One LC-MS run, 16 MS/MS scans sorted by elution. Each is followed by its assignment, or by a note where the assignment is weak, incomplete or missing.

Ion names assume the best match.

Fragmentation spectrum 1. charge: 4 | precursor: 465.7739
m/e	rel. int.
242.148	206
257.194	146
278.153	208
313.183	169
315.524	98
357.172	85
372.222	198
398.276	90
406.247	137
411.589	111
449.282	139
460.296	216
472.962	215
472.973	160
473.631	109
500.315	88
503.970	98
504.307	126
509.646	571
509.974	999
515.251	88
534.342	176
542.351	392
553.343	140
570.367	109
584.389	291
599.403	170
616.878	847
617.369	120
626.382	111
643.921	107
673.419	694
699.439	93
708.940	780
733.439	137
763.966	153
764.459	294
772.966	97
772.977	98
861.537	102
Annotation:
  278.153 y2 +KM
  406.247 y3 +K
  534.342 y4 +K
  733.439 y6 +AQ
  861.537 y7 +K
  616.878 y11++
  411.589 y11+++
  673.419 y12++ +L
  449.282 y12+++
  708.940 y13++ +A
  472.962 y13+++
  772.966 y14++ +Q
  553.343 y15+++ +L
  515.251 b5
  763.966 y14-H2O++
  764.459 y14-NH3++
  242.148 internal LQ
  372.222 internal GSKV
Rank 1: SDLQALGSKVKAQKKKM, 0.99
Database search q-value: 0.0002
Organism: Mus musculus

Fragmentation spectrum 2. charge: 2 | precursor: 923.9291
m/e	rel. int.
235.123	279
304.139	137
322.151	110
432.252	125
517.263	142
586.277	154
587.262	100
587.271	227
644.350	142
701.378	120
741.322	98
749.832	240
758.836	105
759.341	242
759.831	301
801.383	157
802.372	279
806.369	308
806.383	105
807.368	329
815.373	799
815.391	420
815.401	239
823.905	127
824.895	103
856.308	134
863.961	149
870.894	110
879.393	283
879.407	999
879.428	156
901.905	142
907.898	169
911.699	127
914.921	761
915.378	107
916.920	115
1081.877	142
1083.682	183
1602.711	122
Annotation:
  432.252 y4
  235.123 b2 +PH
  322.151 b3 +S
  644.350 b6 +PPK
  701.378 b7 +G
  586.277 b11++
  758.836 b14++ +DET
  815.373 b15++ +I
  879.407 b16++ +Q
  304.139 b3-H2O
  749.832 b14-H2O++
  806.369 b15-H2O++
  870.894 b16-NH3++
  914.921 p-H2O++
Rank 1: PHSPPKGPEEDDETIQA, 0.99
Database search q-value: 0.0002
Organism: Mus musculus

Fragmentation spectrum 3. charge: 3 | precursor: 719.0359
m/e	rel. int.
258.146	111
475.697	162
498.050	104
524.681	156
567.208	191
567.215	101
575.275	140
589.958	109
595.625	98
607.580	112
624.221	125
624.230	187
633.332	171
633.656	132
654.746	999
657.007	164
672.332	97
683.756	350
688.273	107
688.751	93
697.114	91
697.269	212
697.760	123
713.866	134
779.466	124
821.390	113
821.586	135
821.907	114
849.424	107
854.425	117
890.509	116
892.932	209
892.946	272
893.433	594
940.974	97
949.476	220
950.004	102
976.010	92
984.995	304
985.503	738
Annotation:
  779.466 y7
  849.424 y15++
  892.932 y16++ +S
  949.476 y17++ +L
  984.995 y18++ +A
  258.146 b3 +SVA
  890.509 y8-NH3
  940.974 y17-NH3++
  976.010 y18-H2O++
Rank 1: SVALSGTNHEHDQPAHLTLK, 0.90
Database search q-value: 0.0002
Organism: Mus musculus

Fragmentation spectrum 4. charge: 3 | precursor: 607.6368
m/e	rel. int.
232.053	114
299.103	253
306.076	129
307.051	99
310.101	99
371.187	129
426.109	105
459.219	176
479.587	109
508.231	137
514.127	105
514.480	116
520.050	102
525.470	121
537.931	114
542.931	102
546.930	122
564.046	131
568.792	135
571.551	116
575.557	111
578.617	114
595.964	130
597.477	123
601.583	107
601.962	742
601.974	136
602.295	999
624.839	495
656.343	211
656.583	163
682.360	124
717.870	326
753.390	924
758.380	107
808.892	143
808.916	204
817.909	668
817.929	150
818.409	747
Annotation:
  624.839 y10++
  682.360 y11++ +D
  717.870 y12++ +A
  753.390 y13++ +A
  817.909 y14++ +E
  601.962 p-NH3+++
  602.295 p-NH3+++ 13C
  818.409 y14++ 13C
Rank 1: WEAADLGNEERKQKF, 0.90
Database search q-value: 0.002
Organism: Mus musculus

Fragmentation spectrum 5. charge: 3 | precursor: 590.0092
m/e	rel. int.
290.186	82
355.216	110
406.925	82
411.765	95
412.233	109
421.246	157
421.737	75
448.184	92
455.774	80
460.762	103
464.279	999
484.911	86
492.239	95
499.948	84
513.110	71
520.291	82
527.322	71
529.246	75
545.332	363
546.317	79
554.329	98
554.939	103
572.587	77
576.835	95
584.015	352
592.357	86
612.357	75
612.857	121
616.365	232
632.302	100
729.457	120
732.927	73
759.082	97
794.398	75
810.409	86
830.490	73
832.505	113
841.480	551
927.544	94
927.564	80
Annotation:
  545.332 y5
  616.365 y6 +A
  729.457 y7 +L
  830.490 y8 +T
  927.544 y9 +P
  464.279 y9++
  841.480 b8
  421.246 b8++
  520.291 b10++ +PT
  576.835 b11++ +L
  612.357 b12++ +A
  527.322 y5-H2O
  455.774 y9-NH3++
  732.927 y14-NH3++
  412.233 b8-H2O++
  460.762 b9-H2O++
  584.015 p-H2O+++
Rank 1: ASKPKETVPTLAPKTLS, 0.90
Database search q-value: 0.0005
Organism: Mus musculus

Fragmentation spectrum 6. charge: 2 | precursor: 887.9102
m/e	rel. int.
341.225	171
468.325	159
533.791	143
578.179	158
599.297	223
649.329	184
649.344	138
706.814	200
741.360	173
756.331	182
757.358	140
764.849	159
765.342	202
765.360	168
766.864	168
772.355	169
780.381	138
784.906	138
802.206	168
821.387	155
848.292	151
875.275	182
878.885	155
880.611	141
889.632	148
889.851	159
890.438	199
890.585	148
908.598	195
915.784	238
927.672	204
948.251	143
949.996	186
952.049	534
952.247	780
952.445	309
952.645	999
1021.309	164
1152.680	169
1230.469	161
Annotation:
  468.325 b4
  599.297 b10++
  764.849 b13++ +TDD
  821.387 b14++ +L
  756.331 b13-NH3++
Rank 1: VVIRPQEEDMTDDLD, 0.90
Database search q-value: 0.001
Organism: Mus musculus

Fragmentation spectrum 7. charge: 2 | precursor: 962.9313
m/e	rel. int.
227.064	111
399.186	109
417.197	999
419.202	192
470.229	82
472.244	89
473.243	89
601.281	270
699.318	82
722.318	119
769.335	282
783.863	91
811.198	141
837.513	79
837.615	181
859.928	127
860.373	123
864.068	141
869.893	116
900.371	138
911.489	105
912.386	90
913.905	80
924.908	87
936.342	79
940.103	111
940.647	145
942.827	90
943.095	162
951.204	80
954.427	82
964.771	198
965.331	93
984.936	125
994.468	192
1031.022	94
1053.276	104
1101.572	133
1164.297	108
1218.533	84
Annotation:
  417.197 y4
  783.863 y15++
  472.244 b5
  601.281 b6 +E
  399.186 y4-H2O
  769.335 b8-H2O
  900.371 b9-H2O
  954.427 p-NH3++
Rank 1: GTAEIEDAMADHPAVPETA, 0.60

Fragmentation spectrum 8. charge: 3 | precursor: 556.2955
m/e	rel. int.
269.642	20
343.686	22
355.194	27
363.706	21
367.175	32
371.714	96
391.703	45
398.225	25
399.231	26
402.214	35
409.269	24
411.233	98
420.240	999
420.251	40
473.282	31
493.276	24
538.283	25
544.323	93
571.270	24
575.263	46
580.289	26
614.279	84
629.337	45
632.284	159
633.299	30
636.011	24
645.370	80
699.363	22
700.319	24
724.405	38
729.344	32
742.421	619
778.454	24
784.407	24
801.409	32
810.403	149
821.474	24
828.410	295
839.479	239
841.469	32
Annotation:
  473.282 y4
  544.323 y5 +A
  645.370 y6 +T
  742.421 y7 +P
  371.714 y7++
  839.479 y8 +P
  420.240 y8++
  575.263 b4
  632.284 b5 +G
  729.344 b6 +P
  828.410 b7 +V
  724.405 y7-H2O
  821.474 y8-H2O
  411.233 y8-H2O++
  614.279 b5-H2O
  810.403 b7-H2O
Rank 1: EKWMGPVPPTANARL, 0.99
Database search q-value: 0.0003
Organism: Mus musculus

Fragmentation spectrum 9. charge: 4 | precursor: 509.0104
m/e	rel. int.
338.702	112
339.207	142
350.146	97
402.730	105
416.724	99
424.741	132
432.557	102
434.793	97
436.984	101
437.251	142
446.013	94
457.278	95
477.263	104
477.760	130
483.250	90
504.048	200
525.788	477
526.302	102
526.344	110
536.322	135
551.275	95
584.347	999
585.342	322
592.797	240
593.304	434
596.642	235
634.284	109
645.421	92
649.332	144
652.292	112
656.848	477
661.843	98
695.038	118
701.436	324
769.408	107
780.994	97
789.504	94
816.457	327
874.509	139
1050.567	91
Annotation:
  701.436 y7
  816.457 y8 +D
  477.263 y9++ +H
  1050.567 y10 +P
  525.788 y10++
  769.408 y14++
  596.642 y16+++ +SY
  649.332 y18+++ +GT
  350.146 internal PHD
Rank 1: SGTSYKDLMPHDLARAALS, 0.90
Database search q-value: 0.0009
Organism: Mus musculus

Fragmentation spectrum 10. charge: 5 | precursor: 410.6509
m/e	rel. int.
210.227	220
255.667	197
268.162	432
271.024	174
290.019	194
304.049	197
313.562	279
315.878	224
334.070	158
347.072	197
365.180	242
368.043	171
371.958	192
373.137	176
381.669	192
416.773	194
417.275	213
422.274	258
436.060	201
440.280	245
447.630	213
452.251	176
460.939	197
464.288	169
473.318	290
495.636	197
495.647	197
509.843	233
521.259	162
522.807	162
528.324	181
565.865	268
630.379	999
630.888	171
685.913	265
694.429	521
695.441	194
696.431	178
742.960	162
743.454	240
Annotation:
  416.773 y6++
  473.318 y7++ +L
  315.878 y7+++
  565.865 y9++ +NA
  630.379 y10++ +E
  694.429 y11++ +K
  742.960 y12++ +P
  495.636 y12+++
  268.162 b3 +PAV
  685.913 y11-NH3++
Rank 1: PAVSLPPKENALFKRILR, 0.90
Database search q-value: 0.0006
Organism: Mus musculus

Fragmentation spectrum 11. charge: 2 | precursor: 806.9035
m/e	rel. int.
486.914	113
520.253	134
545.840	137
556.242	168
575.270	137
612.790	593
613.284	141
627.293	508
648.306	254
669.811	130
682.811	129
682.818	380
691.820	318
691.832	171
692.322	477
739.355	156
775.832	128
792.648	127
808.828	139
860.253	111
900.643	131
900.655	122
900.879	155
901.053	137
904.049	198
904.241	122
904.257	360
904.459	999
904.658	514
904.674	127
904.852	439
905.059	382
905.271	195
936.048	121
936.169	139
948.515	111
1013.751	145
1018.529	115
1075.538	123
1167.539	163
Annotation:
  627.293 b6
  520.253 b10++
  1167.539 b11 +Q
  612.790 b12++ +G
  648.306 b13++ +A
  691.820 b14++ +S
  575.270 b11-H2O++
  682.818 b14-H2O++
  739.355 b15-H2O++
  692.322 b14++ 13C
Rank 1: SSAHMLPLDSQGASLV, 0.90
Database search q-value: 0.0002
Organism: Mus musculus

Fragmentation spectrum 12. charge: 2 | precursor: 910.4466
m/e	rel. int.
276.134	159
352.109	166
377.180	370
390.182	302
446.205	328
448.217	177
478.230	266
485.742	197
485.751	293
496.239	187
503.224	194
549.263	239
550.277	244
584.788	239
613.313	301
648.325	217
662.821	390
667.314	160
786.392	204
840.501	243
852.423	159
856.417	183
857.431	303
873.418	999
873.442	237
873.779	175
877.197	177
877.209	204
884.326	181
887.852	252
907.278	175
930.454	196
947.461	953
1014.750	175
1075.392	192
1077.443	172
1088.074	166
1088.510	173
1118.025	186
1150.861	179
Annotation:
  496.239 y4
  947.461 y8
  446.205 b4
  503.224 b5 +G
  873.418 b8 +QKN
  485.742 b9++ +P
  662.821 b12++ +PWA
  377.180 y3-H2O
  478.230 y4-H2O
  549.263 y5-H2O
  276.134 internal QF
  448.217 internal ATQF
Rank 1: [+42.0106]-AQFGGQKNPPWATQFT, 0.90
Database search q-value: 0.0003
Organism: Mus musculus

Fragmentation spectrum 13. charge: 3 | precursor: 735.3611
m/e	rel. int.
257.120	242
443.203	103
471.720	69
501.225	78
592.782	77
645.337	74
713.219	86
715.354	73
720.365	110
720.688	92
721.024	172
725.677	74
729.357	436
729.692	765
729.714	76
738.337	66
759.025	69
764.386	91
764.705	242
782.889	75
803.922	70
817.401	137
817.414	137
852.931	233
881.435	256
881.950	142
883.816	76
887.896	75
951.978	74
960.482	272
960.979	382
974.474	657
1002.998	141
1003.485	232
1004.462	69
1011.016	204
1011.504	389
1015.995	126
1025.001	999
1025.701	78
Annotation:
  257.120 y2 +TH
  443.203 y3 +W
  817.414 b15++
  852.931 b16++ +A
  881.435 b17++ +G
  974.474 b18++ +W
  1025.001 b19++ +T
  1015.995 b19-H2O++
  729.357 p-H2O+++
  729.692 p-NH3+++
Rank 1: [+42.0106]-SSSSSWRRAATVMLAAGWTH, 0.90
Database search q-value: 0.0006
Organism: Mus musculus

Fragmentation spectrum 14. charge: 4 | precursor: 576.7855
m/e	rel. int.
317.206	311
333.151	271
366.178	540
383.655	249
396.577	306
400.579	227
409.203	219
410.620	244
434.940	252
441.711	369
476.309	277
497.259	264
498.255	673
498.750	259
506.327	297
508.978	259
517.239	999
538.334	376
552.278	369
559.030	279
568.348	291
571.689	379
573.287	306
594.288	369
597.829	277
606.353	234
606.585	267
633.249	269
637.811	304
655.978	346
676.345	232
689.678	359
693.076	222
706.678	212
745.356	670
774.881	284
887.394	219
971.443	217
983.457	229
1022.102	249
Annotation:
  517.239 y4
  745.356 y6 +LD
  441.711 y7++ +H
  498.255 y8++ +L
  594.288 y14+++
  983.457 y16++ +GQ
  655.978 y16+++
  559.030 y19++++ +PAV
  366.178 internal DLH
Rank 1: APAVGQFWHVTDLHLDPTYH, 0.90
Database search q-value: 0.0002
Organism: Mus musculus

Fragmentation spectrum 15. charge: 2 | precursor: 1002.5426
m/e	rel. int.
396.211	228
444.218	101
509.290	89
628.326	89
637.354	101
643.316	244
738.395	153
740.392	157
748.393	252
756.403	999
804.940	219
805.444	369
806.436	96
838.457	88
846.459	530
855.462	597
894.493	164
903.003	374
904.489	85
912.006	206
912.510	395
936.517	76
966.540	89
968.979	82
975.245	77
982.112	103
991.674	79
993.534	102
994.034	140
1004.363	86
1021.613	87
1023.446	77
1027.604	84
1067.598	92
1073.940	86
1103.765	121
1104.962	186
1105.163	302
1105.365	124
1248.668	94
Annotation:
  396.211 y3 +TLY
  509.290 y4 +L
  637.354 y5 +Q
  1248.668 y11
  444.218 b4
  643.316 b6 +AQ
  756.403 b7 +L
  966.540 b9 +PL
  748.393 b14++
  804.940 b15++ +L
  855.462 b16++ +T
  912.006 b17++ +L
  738.395 b7-H2O
  846.459 b16-H2O++
  903.003 b17-H2O++
  993.534 p-H2O++
  994.034 p-NH3++
  805.444 b15++ 13C
  912.510 b17++ 13C
Rank 1: ERSAAQLPLSNSLQLTLY, 0.99
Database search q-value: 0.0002
Organism: Mus musculus

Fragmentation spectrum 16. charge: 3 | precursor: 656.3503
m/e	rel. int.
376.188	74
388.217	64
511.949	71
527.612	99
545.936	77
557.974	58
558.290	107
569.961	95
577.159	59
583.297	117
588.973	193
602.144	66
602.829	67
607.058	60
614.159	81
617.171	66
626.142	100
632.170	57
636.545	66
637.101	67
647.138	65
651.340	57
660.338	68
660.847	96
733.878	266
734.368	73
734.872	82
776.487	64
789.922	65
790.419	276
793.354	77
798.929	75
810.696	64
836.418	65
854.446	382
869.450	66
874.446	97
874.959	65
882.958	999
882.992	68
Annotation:
  388.217 y4
  793.354 b6
  602.829 b10++
  660.338 b11++ +D
  733.878 b12++ +F
  790.419 b13++ +L
  854.446 b14++ +Q
  882.958 b15++ +G
  651.340 b11-H2O++
  874.446 b15-NH3++
  376.188 internal LDF
Rank 1: KPDEWHKGLLDFLQGLA, 0.90
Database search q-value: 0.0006
Organism: Mus musculus

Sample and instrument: Sample source (organism): Mus musculus. Sample details: material: kidney; extract: endogenous peptide extract. The peptides were analyzed without enzymatic digestion. Acquired on timsTOF HT.